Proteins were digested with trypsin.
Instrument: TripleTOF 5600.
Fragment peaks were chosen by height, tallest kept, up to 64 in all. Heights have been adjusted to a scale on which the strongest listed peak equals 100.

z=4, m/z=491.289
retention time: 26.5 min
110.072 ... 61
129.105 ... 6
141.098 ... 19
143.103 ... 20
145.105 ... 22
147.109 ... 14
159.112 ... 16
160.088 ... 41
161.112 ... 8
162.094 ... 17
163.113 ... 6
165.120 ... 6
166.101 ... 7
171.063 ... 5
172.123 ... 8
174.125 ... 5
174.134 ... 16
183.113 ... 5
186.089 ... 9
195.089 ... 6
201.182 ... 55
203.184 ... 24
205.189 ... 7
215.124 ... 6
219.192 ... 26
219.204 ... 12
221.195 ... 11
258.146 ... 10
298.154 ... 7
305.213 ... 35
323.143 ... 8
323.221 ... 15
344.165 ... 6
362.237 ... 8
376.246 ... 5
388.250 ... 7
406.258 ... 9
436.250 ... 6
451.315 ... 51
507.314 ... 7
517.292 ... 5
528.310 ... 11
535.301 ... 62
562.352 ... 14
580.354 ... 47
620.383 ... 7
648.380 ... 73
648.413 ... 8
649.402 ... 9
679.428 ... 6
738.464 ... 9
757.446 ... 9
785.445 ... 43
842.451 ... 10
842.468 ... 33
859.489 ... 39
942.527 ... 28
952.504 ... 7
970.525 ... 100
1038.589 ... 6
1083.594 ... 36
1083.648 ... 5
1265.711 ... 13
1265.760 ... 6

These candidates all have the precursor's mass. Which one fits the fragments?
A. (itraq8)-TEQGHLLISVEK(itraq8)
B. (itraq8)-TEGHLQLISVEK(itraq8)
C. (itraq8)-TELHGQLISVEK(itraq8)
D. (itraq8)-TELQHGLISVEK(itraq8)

Option C. The matched b and y ions number 7 for A, 8 for B, 10 for C and 8 for D.

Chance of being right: 99%
Ions assigned:
- y1, 451.315
- y2, 580.354
- y3, 679.428
- b1, 406.258
- b2, 535.301
- b3, 648.380
- b4, 785.445
- b5, 842.468
- b6, 970.525
- b7, 1083.594
- y2-H2O, 562.352
- b2-H2O, 517.292
- b6-H2O, 952.504
- b9-H2O, 1265.711
- a2, 507.314
- a3, 620.383
- a4, 757.446
- a6, 942.527
- int(HGQ), 323.143
- imm(H), 110.072
- cleaved tag, 305.213